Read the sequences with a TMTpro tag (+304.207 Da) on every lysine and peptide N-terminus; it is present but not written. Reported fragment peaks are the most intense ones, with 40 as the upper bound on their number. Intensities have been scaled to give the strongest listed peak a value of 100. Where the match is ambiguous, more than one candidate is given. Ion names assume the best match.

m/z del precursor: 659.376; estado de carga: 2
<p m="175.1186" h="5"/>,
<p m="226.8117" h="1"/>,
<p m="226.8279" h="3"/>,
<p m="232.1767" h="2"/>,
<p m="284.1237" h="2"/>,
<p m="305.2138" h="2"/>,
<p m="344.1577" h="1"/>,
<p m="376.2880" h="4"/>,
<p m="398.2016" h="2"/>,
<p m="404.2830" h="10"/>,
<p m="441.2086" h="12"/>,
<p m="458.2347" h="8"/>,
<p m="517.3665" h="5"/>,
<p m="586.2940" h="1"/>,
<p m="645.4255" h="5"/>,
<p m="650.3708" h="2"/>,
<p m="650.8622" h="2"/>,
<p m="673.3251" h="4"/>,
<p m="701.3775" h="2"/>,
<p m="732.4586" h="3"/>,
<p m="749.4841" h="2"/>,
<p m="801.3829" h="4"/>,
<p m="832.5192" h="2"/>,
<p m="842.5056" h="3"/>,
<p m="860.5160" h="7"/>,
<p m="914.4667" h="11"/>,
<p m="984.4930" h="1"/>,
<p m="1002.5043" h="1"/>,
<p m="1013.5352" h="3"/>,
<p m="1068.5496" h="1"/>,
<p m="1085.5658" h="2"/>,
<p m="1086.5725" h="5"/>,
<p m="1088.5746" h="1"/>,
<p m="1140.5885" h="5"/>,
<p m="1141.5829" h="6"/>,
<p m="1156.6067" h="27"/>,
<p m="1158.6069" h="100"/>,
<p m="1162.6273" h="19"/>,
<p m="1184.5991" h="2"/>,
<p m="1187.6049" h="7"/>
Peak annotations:
441.2086  y4-NH3
914.4667  y8
404.2830  b1
458.2347  y4
860.5160  b5
645.4255  b3
517.3665  b2
175.1186  y1
376.2880  a1
673.3251  y6
801.3829  y7
732.4586  b4
842.5056  b5-H2O
650.3708  parent-H2O 2+
305.2138  cleaved tag
650.8622  parent-NH3 2+
284.1237  int. PGE
832.5192  a5
586.2940  y5
344.1577  y3-NH3
Likeliest peptide: VLQSQPGER
Confidence: almost certain, 99%
PTMs: only the fixed ones
Matched intensity: 33%
Bond coverage: 6 of 8
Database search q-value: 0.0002
Order not fixed by the main ion series: P6-E8

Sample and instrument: Digest: trypsin. Tandem mass spectra were obtained on Orbitrap Fusion Lumos.